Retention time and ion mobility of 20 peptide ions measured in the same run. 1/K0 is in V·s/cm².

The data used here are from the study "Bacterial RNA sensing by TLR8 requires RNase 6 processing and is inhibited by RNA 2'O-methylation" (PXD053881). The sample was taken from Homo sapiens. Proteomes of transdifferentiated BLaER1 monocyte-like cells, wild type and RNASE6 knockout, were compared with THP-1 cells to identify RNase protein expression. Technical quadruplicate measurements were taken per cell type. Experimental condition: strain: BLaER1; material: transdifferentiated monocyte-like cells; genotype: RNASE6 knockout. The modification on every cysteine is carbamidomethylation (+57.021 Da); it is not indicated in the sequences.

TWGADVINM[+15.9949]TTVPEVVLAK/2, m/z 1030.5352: 80.5 min, 1/K0 1.277
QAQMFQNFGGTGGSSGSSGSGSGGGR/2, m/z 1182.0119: 39.5 min, 1/K0 1.208
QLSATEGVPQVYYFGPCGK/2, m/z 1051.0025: 70.9 min, 1/K0 1.190
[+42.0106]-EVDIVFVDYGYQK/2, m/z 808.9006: 70.1 min, 1/K0 1.112
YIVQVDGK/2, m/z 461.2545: 24.3 min, 1/K0 0.801
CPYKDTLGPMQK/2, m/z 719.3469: 20.4 min, 1/K0 0.987
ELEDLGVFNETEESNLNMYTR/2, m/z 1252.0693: 80.6 min, 1/K0 1.300
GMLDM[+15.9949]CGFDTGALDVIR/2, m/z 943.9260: 81.8 min, 1/K0 1.121
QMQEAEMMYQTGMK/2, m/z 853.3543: 46.2 min, 1/K0 1.050
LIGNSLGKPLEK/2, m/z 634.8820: 28.8 min, 1/K0 0.975
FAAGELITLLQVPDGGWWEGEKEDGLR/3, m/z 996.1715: 92.1 min, 1/K0 1.051
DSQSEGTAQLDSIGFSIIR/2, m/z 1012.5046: 83.2 min, 1/K0 1.150
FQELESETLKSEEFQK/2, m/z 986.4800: 45.8 min, 1/K0 1.160
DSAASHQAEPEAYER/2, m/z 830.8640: 11.0 min, 1/K0 1.009
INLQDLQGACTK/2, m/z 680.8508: 45.0 min, 1/K0 0.954
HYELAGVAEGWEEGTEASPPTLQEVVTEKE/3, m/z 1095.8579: 79.3 min, 1/K0 1.049
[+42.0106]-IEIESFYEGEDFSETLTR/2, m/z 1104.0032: 88.4 min, 1/K0 1.230
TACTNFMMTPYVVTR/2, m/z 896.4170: 69.7 min, 1/K0 1.106
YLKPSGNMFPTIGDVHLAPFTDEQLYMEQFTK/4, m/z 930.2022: 87.4 min, 1/K0 0.956
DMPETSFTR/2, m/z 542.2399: 32.5 min, 1/K0 0.845